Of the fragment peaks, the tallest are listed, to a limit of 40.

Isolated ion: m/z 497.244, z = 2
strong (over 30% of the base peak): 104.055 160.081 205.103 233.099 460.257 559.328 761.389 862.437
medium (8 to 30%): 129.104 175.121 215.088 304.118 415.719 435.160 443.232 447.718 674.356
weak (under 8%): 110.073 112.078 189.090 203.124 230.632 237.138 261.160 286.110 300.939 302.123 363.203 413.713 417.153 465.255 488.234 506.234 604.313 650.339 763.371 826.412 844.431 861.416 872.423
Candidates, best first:
1. MTSDVPSTR - confident
Monoisotopic mass: 992.4597 Da
Explained intensity: 73%
Cleavages seen: 7 of 8
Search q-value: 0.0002
Organism: Carnobacterium maltaromaticum
Peak assignments:
ion	m/z
y1+	175.121
y3+	363.203
y4+	460.257
y4++	230.632
y5+	559.328
y6+	674.356
y7+	761.389
y8+	862.437
b2+	233.099
b4+	435.160
y4-NH3+	443.232
y8-H2O+	844.431
b2-H2O+	215.088
b3-H2O+	302.123
b4-H2O+	417.153
a2+	205.103
p-H2O++	488.234
TS internal	189.090
TSD internal	304.118
imm M	104.055

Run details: Conditions of this sample: material: bacterial cells; medium: meat simulation medium; time: exponential growth phase. Proteolysis was carried out with trypsin. Precursors were fragmented using HCD; instrument: Q Exactive HF-X.